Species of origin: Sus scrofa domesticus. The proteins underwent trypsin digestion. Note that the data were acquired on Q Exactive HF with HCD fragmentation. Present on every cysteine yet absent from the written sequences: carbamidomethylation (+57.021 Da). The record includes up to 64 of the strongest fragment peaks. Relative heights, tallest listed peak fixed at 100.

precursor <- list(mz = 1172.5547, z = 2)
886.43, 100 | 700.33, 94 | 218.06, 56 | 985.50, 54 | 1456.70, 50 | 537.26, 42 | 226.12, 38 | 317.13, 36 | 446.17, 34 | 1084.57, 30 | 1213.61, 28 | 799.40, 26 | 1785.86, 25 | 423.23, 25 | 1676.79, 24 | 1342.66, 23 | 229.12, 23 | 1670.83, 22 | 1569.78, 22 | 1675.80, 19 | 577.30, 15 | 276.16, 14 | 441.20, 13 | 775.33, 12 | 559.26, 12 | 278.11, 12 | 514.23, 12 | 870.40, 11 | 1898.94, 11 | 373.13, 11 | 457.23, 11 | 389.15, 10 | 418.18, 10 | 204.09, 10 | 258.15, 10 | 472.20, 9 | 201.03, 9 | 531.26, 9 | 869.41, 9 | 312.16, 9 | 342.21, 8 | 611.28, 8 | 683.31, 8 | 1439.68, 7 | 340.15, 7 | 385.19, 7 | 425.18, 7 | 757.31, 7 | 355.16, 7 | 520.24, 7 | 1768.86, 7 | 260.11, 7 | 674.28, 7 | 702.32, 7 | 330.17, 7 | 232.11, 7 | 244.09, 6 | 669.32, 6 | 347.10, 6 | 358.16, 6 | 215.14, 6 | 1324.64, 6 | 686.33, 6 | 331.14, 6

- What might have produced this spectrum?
  GCVELDTLNEEVVSVYNFEK (very high, 99%)

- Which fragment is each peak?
  y2 276.16; y3 423.23; y5 700.33; y6 799.40; y7 886.43; y8 985.50; y9 1084.57; y10 1213.61; y11 1342.66; y12 1456.70; y13 1569.78; y14 1670.83; y15 1785.86; y16 1898.94; b2 218.06; b3 317.13; b4 446.17; b5 559.26; b6 674.28; b7 775.33; y2-H2O 258.15; y4-NH3 520.24; y5-NH3 683.31; y7-NH3 869.41; y11-H2O 1324.64; y12-NH3 1439.68; b8-H2O 870.40; a4 418.18; a5 531.26; int. TL 215.14; int. VE 229.12; int. CV-CO 232.11; int. NE 244.09; int. CV 260.11; int. YN 278.11; int. LDT-H2O 312.16; int. LDT 330.17; int. ELD-H2O 340.15; int. VEL 342.21; int. ELD 358.16; int. NEE 373.13; int. CVE 389.15; int. YNF 425.18; int. VELD 457.23; int. NEEV 472.20

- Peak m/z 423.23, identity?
  The ion at m/z 423.23 is y3, corresponding to the last 3 residues (FEK), charge 1+.

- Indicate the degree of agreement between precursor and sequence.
  Theoretical m/z = 1172.5543, thus error = +0.3 ppm.

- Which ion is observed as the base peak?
  The m/z 886.43 peak is y7, meaning the last 7 residues (SVYNFEK), charge 1+.

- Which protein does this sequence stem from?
  Laminin subunit alpha-5 (A0A480YRQ6), residues 2905 to 2924 (not unique: other genes encoding it, 16).